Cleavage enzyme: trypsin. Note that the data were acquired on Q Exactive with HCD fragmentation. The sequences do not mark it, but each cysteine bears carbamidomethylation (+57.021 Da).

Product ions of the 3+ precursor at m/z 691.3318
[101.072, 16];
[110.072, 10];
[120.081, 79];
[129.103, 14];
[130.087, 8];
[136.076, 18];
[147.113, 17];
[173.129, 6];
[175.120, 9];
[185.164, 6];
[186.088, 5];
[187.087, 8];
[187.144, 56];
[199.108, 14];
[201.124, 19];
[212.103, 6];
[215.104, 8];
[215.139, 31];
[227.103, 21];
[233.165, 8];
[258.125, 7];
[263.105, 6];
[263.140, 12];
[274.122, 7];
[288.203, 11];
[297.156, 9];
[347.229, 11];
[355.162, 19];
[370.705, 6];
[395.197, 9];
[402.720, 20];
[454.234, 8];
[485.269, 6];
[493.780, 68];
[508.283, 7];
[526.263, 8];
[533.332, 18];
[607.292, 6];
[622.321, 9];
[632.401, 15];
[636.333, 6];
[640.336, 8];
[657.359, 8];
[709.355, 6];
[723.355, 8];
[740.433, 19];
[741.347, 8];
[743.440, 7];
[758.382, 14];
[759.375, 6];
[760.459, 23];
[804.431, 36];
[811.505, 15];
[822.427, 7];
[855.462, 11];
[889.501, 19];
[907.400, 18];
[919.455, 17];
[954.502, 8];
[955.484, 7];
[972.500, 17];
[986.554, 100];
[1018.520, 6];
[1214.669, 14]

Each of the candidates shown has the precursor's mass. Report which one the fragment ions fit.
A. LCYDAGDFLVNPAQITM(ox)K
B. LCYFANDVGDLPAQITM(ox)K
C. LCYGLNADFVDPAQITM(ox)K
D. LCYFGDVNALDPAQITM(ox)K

The answer is C. How many b and y ions match? 7 for A, 8 for B, 11 for C and 8 for D.

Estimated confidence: 99%
Assignments: {"y1": 147.113, "y3": 395.197, "y4": 508.283, "y5": 636.333, "y7": 804.431, "y7²⁺": 402.720, "y8": 919.455, "y9": 1018.520, "b2": 274.122, "b5": 607.292, "b8": 907.400, "y1-H2O": 129.103, "y1-NH3": 130.087, "y7-CH4SO": 740.433, "y8-CH4SO": 855.462, "PAQ internal": 297.156, "Imm-Q": 101.072, "Imm-F": 120.081, "Imm-Y": 136.076}
Probable co-eluting peptide: TILSNQTVDIPEQVSVSLK [z=3] - b2 215.139, y3 347.229, y5 533.332, y6 632.401, b6 657.359, y7 760.459, y8 889.501, b9 972.500, y9 986.554, y11 1214.669